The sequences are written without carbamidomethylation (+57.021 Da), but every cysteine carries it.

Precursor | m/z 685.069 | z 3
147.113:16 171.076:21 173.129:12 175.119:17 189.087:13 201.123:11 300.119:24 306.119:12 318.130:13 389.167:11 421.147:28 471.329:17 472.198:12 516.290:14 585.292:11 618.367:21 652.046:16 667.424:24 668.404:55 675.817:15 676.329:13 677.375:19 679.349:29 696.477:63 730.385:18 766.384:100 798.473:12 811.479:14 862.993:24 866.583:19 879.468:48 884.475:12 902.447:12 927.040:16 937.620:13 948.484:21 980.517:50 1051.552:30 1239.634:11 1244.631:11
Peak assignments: 147.113 y1, 471.329 y4, 696.477 y6, 866.583 y8, 937.620 y9, 798.473 y15^2, 862.993 y16^2, 927.040 y17^2, 618.367 y17^3, 652.046 y18^3, 201.123 b2, 902.447 b8, 1244.631 b12, 173.129 a2
Candidate peptides:
#1 VTKEESIDLTAGIPKPVKK: high
Modified residues: none; Bonds covered: 11 of 18; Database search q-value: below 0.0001; Observed mass: 2052.185 Da

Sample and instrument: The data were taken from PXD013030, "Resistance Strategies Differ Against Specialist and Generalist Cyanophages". The sample: organism: Synechococcus; treatment: cyanophage infection. Proteolysis: trypsin. Acquired on Q Exactive with HCD.